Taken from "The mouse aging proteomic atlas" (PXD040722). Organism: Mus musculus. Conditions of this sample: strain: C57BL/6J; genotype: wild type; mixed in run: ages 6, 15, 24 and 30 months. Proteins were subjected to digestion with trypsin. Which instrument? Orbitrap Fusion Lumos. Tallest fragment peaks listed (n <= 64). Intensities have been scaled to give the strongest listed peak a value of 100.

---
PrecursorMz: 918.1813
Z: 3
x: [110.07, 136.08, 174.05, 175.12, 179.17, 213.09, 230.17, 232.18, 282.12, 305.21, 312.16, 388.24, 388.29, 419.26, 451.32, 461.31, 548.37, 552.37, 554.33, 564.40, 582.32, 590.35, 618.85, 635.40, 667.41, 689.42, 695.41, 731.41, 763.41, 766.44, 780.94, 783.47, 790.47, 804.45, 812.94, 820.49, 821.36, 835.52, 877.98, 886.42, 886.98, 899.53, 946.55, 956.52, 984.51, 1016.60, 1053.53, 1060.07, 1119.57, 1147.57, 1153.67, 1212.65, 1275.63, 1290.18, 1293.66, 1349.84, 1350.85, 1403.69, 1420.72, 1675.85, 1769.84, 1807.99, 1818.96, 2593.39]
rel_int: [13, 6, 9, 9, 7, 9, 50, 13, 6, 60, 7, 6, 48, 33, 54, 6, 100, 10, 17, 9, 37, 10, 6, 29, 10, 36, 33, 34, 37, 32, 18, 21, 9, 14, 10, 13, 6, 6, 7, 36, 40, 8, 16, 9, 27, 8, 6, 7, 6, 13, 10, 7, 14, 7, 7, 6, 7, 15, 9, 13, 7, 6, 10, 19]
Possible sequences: {"(tmtpro)-NYLAW(diox)YQQK(tmtpro)PGQSPK(tmtpro)": 0.90}
Formula: C108[13C]21H197N25[15N]6O34
Theoretical neutral mass: 2751.5166 Da
Error: +2.0 ppm
Backbone bonds with an ion: 12 of 14
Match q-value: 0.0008
Assignments: {"y1": 451.32, "y2": 548.37, "y3": 635.40, "y5": 820.49, "y7": 1349.84, "b1": 419.26, "b2": 582.32, "b3": 695.41, "b4": 766.44, "b5": 984.51, "b6": 1147.57, "b7": 1275.63, "b8": 1403.69, "y6-H2O": 899.53, "b9-NH3": 1818.96, "a2": 554.33, "a3": 667.41, "a5": 956.52, "internal-QQK(tmtpro)": 689.42, "imm(Y)": 136.08, "tag ion": 305.21, "y7 isotope": 1350.85}